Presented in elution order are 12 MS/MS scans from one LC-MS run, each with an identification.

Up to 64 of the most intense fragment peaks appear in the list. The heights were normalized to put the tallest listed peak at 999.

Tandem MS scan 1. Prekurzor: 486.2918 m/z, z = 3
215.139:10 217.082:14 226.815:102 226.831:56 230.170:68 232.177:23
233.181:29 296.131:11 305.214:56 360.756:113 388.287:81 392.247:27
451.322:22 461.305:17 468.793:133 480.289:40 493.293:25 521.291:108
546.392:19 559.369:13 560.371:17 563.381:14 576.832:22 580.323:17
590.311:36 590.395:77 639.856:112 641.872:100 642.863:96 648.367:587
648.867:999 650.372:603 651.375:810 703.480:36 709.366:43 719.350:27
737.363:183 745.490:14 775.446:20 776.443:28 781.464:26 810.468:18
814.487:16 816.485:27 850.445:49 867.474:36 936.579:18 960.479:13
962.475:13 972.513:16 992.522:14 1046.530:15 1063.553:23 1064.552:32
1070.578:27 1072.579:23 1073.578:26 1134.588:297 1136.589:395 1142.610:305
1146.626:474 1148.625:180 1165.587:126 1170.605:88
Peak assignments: 360.756 = y3++, 936.579 = y5+, 468.793 = y5++, 392.247 = b1+, 521.291 = b2+, 737.363 = b4+, 850.445 = b5+, 641.872 = b6++, 590.395 = y2-NH3+, 703.480 = y3-NH3+, 590.311 = b3-H2O+, 719.350 = b4-H2O+, 493.293 = a2+, 580.323 = a3+, 709.366 = a4+, 480.289 = prec-H2O+++, 305.214 = intact tag
Proposed peptides: {"(tmtpro)-SESELK(tmtpro)R": "90%"}

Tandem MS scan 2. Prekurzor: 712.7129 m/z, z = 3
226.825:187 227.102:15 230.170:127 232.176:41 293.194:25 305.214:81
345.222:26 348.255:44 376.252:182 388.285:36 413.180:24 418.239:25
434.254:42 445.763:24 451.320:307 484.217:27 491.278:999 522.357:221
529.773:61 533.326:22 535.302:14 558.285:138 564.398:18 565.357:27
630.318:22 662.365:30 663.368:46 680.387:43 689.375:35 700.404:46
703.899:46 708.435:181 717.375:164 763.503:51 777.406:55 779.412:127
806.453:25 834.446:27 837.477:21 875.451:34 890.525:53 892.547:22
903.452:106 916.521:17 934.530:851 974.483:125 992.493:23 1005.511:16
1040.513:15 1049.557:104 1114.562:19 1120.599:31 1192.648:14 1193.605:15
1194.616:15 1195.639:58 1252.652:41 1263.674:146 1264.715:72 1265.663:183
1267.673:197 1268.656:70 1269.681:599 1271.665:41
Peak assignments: 451.320 = y1+, 565.357 = y2+, 680.387 = y3+, 890.525 = y5+, 445.763 = y5++, 1193.605 = y8+, 535.302 = b2+, 806.453 = b5+, 529.773 = b7++, 558.285 = b8++, 663.368 = y3-NH3+, 1040.513 = b7-H2O+, 305.214 = intact tag, 1194.616 = y8+ 13C
Proposed peptides: {"(tmtpro)-TEIGTHDGMPLDNK(tmtpro)": "90%"}
Likely also present: (tmtpro)-ADPEWAK(tmtpro) (2+), giving 491.278 = b2+, 522.357 = y2+, 708.435 = y3+, 717.375 = b4+, 837.477 = y4+, 903.452 = b5+, 934.530 = y5+, 974.483 = b6+, 1049.557 = y6+

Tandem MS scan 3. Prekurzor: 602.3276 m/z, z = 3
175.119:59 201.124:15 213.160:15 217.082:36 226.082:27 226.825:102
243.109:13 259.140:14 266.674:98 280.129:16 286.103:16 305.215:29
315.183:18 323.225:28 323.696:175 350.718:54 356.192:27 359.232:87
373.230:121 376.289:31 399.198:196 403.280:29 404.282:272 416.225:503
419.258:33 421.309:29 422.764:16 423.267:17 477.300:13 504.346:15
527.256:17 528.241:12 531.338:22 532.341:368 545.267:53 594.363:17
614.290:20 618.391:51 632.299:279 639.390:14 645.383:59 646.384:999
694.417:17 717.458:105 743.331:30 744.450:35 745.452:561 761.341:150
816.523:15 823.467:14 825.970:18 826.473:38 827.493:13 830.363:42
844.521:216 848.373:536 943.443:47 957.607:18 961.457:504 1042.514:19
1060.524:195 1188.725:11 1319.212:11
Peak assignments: 175.119 = y1+, 416.225 = y4+, 545.267 = y5+, 632.299 = y6+, 761.341 = y7+, 848.373 = y8+, 961.457 = y9+, 1060.524 = y10+, 404.282 = b1+, 532.341 = b2+, 646.384 = b3+, 745.452 = b4+, 844.521 = b5+, 957.607 = b6+, 399.198 = y4-NH3+, 527.256 = y5-H2O+, 528.241 = y5-NH3+, 614.290 = y6-H2O+, 743.331 = y7-H2O+, 830.363 = y8-H2O+, 943.443 = y9-H2O+, 1042.514 = y10-H2O+, 827.493 = b5-NH3+, 376.289 = a1+, 504.346 = a2+, 618.391 = a3+, 717.458 = a4+, 816.523 = a5+, 201.124 = int(IS), 213.160 = int(VI), 217.082 = int(SE), 243.109 = int(QN), 305.215 = intact tag
Proposed peptides: {"(tmtpro)-VQNVVISESEPGSR": "99%"}

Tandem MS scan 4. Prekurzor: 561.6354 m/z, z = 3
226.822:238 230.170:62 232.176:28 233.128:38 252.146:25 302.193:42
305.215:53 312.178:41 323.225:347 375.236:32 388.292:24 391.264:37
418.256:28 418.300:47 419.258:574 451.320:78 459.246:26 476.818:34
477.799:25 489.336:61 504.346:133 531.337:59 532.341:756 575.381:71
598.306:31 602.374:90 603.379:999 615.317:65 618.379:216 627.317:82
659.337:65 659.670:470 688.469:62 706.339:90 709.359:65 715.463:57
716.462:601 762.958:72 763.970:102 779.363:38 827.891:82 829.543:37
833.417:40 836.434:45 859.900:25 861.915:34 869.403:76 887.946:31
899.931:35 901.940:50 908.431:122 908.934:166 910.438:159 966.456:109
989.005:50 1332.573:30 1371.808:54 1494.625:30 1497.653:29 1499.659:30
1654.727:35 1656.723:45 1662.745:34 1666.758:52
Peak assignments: 375.236 = y3+, 706.339 = y6+, 869.403 = y7+, 966.456 = y8+, 418.300 = b1+, 489.336 = b2+, 618.379 = b3+, 305.215 = intact tag
Proposed peptides: {"(tmtpro)-IAEVPYSEDLSR": "90%"}

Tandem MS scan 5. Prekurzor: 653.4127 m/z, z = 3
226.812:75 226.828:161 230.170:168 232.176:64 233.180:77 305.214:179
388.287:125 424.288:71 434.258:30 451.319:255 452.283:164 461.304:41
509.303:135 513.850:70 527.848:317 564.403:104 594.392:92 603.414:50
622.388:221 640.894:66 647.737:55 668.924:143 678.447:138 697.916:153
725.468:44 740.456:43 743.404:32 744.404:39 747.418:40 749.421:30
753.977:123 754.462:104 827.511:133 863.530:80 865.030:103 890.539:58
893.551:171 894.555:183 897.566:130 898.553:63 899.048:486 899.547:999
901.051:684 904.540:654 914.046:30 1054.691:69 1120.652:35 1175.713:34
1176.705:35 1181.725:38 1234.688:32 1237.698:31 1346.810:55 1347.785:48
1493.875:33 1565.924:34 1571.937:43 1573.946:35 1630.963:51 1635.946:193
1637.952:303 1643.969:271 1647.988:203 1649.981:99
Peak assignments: 451.319 = y1+, 564.403 = y2+, 678.447 = y3+, 904.540 = y5+, 668.924 = y6++, 725.468 = y7++, 753.977 = y8++, 452.283 = b1+, 509.303 = b2+, 622.388 = b3+, 1054.691 = b4+, 527.848 = b4++, 640.894 = b6++, 697.916 = b7++, 754.462 = b8++, 424.288 = a1+, 594.392 = a3+, 647.737 = prec-NH3+++, 603.414 = int(GIK(tmtpro)), 305.214 = intact tag
Proposed peptides: {"(tmtpro)-FGIK(tmtpro)PENLK(tmtpro)": "99%"}

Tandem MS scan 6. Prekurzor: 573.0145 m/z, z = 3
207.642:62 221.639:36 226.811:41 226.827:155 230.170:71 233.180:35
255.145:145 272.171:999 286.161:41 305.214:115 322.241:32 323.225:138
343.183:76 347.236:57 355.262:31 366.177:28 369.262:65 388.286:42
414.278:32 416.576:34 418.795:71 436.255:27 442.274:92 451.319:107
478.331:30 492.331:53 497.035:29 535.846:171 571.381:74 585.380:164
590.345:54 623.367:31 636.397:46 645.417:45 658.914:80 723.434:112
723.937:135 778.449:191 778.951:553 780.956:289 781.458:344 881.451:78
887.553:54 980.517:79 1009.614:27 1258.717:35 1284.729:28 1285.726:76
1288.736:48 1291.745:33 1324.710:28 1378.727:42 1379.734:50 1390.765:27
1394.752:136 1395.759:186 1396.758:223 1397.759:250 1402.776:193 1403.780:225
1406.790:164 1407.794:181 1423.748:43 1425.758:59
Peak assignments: 272.171 = y2+, 881.451 = y7+, 980.517 = y8+, 369.262 = b1++, 418.795 = b2++, 492.331 = b3++, 535.846 = b4++, 585.380 = b5++, 658.914 = b6++, 723.434 = b7++, 255.145 = y2-NH3+, 305.214 = intact tag, 723.937 = b7++ 13C
Proposed peptides: {"(tmtpro)-K(tmtpro)VFSVFEPR": "99%"}

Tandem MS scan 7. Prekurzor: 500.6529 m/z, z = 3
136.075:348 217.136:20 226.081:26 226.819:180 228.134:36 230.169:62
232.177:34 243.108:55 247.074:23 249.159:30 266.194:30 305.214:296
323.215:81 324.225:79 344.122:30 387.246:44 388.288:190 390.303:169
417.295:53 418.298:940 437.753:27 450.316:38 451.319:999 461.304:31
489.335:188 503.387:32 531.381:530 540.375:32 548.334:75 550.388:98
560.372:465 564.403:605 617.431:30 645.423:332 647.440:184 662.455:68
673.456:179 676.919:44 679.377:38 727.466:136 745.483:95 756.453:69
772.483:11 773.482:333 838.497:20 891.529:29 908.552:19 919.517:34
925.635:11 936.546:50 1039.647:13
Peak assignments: 451.319 = y1+, 564.403 = y2+, 727.466 = y3+, 418.298 = b1+, 531.381 = b2+, 645.423 = b3+, 773.482 = b4+, 936.546 = b5+, 838.497 = y4-NH3+, 756.453 = b4-NH3+, 919.517 = b5-NH3+, 390.303 = a1+, 503.387 = a2+, 617.431 = a3+, 745.483 = a4+, 908.552 = a5+, 228.134 = int(IN), 243.108 = int(NQ), 136.075 = Y immonium, 305.214 = intact tag
Proposed peptides: {"(tmtpro)-LINQYLK(tmtpro)": "99%"}

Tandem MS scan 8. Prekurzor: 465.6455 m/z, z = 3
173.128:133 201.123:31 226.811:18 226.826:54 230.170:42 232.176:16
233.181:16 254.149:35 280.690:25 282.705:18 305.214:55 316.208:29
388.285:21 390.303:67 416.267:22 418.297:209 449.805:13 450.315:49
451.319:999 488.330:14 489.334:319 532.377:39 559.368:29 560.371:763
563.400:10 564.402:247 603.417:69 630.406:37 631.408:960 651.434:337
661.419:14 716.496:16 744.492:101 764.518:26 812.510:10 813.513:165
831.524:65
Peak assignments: 451.319 = y1+, 564.402 = y2+, 282.705 = y2++, 651.434 = y3+, 764.518 = y4+, 418.297 = b1+, 489.334 = b2+, 560.371 = b3+, 631.408 = b4+, 744.492 = b5+, 831.524 = b6+, 813.513 = b6-H2O+, 390.303 = a1+, 532.377 = a3+, 603.417 = a4+, 716.496 = a5+, 173.128 = int(LS-CO), 201.123 = int(LS), 305.214 = intact tag
Proposed peptides: {"(tmtpro)-IAAALSIK(tmtpro)": "99%"}

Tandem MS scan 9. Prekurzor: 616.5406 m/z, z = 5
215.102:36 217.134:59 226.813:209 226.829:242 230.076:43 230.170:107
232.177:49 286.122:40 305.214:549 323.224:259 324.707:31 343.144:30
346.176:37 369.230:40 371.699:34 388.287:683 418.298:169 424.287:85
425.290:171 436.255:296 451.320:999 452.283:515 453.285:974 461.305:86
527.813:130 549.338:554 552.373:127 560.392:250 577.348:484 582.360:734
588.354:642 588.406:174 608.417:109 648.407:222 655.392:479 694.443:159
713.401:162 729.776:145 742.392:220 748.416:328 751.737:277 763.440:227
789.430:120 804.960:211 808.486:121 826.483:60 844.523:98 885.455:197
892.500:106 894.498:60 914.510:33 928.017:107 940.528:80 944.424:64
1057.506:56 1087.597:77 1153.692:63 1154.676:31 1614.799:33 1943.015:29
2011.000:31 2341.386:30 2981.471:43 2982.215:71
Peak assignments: 451.320 = y1+, 582.360 = y2+, 713.401 = y3+, 826.483 = y4+, 940.528 = y5+, 1087.597 = y6+, 885.455 = y12++, 436.255 = b1+, 549.338 = b2+, 648.407 = b3+, 763.440 = b4+, 655.392 = b6++, 892.500 = b10++, 928.017 = b11++, 751.737 = b14+++, 789.430 = b15+++, 346.176 = int(PFT), 305.214 = intact tag
Proposed peptides: {"(tmtpro)-MLVDNK(tmtpro)PFTEAHFNLMMK(tmtpro)": "99%"}

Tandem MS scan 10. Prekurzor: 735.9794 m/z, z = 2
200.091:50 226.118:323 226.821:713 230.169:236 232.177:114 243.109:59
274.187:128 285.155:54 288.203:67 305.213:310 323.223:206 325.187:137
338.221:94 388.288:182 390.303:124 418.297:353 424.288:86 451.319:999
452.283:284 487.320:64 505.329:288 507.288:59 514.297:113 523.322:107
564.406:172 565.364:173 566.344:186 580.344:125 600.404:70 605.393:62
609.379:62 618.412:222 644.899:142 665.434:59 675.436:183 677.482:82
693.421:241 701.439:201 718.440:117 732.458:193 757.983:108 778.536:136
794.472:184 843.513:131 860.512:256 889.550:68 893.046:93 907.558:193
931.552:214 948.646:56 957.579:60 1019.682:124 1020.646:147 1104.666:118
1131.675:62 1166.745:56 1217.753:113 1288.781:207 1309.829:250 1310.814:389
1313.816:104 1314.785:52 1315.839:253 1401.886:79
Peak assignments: 451.319 = y1+, 564.406 = y2+, 677.482 = y3+, 778.536 = y4+, 948.646 = y6+, 1019.682 = y7+, 452.283 = b1+, 523.322 = b2+, 580.344 = b3+, 693.421 = b4+, 794.472 = b5+, 907.558 = b6+, 1020.646 = b7+, 889.550 = b6-H2O+, 424.288 = a1+, 665.434 = a4+, 305.213 = intact tag
Proposed peptides: {"(tmtpro)-FAGLTLIK(tmtpro)": "99%"}

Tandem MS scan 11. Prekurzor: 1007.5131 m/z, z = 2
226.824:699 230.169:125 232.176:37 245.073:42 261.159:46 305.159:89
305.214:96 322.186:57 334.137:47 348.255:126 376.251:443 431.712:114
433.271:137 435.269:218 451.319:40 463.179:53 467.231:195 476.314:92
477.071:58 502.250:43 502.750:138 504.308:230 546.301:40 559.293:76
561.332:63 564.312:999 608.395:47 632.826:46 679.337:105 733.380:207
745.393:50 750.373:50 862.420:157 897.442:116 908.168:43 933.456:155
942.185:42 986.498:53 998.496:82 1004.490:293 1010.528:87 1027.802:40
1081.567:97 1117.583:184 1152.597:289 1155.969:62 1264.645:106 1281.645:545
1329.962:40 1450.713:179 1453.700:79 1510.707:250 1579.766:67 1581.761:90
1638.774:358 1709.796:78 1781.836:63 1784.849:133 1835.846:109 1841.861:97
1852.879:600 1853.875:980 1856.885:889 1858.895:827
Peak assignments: 322.186 = y2+, 435.269 = y3+, 564.312 = y4+, 679.337 = y5+, 750.373 = y6+, 897.442 = y7+, 1010.528 = y8+, 1081.567 = y9+, 1152.597 = y10+, 1281.645 = y11+, 1453.700 = y13+, 1510.707 = y14+, 1581.761 = y15+, 1638.774 = y16+, 376.251 = b1+, 433.271 = b2+, 504.308 = b3+, 561.332 = b4+, 733.380 = b6+, 862.420 = b7+, 933.456 = b8+, 1004.490 = b9+, 1117.583 = b10+, 1264.645 = b11+, 1450.713 = b13+, 1579.766 = b14+, 305.159 = y2-NH3+, 546.301 = y4-H2O+, 986.498 = b9-H2O+, 348.255 = a1+, 476.314 = a3+, 998.496 = prec-H2O++, 261.159 = int(LF), 334.137 = int(FAD), 463.179 = int(FADE), 305.214 = intact tag
Proposed peptides: {"(tmtpro)-AGAGGDEAALFADELFR": "99%"}

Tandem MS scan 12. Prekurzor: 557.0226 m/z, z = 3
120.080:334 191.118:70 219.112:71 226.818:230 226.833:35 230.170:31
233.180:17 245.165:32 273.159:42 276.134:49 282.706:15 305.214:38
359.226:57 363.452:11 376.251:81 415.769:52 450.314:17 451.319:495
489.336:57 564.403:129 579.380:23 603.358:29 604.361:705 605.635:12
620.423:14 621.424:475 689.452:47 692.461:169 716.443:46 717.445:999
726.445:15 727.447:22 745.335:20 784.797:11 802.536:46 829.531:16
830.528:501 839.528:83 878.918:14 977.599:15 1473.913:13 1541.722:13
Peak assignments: 451.319 = y1+, 564.403 = y2+, 282.706 = y2++, 621.424 = y3+, 692.461 = y4+, 839.528 = y5+, 376.251 = b1+, 489.336 = b2+, 604.361 = b3+, 717.445 = b4+, 830.528 = b5+, 977.599 = b6+, 689.452 = a4+, 802.536 = a5+, 191.118 = int(FA-CO), 219.112 = int(FA), 276.134 = int(FAG), 120.080 = F immonium, 305.214 = intact tag
Proposed peptides: {"(tmtpro)-AIDLIFAGLK(tmtpro)": "99%"}

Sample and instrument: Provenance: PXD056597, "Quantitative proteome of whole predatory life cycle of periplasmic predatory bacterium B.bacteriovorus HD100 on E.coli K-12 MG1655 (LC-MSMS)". Organism(s): Bdellovibrio bacteriovorus HD100. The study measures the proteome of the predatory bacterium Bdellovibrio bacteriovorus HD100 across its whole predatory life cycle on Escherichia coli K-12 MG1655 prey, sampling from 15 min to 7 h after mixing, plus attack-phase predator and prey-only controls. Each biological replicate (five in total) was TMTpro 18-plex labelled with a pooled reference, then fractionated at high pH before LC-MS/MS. Conditions of this sample: strain: HD100 and K-12 MG1655; material: cell pellet; genotype: wild type; medium: Ca/HEPES buffer. Digestion enzyme: trypsin. The measurements were made on Orbitrap Fusion Lumos.